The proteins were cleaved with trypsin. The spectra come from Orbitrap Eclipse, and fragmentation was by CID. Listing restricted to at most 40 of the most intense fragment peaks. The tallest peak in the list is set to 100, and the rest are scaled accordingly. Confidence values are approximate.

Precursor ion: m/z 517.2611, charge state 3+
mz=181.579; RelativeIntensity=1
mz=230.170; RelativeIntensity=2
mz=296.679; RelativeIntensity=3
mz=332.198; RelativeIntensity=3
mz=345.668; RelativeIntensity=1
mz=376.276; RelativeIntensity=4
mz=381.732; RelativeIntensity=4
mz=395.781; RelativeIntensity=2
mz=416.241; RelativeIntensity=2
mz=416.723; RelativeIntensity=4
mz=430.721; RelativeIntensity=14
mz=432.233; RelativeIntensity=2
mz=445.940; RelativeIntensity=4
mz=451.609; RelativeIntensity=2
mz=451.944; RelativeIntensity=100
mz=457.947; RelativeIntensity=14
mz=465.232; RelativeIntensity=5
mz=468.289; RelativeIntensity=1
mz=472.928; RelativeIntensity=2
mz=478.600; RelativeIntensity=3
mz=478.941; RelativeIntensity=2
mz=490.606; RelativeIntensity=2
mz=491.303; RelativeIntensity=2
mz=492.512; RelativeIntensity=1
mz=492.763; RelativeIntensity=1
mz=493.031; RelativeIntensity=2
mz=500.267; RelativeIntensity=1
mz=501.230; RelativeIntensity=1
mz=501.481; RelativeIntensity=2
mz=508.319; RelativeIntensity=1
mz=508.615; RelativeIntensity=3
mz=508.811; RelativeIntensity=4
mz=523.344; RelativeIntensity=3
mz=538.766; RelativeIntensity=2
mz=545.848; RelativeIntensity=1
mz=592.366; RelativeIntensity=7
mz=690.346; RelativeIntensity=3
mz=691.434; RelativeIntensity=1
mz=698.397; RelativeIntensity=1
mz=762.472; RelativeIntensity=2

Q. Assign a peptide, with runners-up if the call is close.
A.
* [TMT6plex]-RHS[Phospho]AVS[Phospho]FK[TMT6plex] (prob. 0.99)

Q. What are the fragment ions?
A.
m/z 430.721: b5++
m/z 592.366: y3-H3PO4+
m/z 465.232: b6-H3PO4++
m/z 381.732: b5-H3PO4++
m/z 376.276: y1+
m/z 332.198: b4-H3PO4++
m/z 296.679: b3-H3PO4++
m/z 690.346: y3+
m/z 523.344: y2+
m/z 230.170: whole tag
m/z 538.766: b7-H3PO4++
m/z 345.668: b3++
m/z 691.434: y4-H3PO4+

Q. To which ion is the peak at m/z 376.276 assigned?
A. The peak at m/z 376.276 is the ion y1+, which here means the last residue (K), charge 1+.

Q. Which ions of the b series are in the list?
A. b3 and b5.

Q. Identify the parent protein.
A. Guanylate cyclase alpha (GCalpha, Q8IHY1), residues 1457 to 1464.

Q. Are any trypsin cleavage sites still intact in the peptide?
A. 1 altogether: after R1.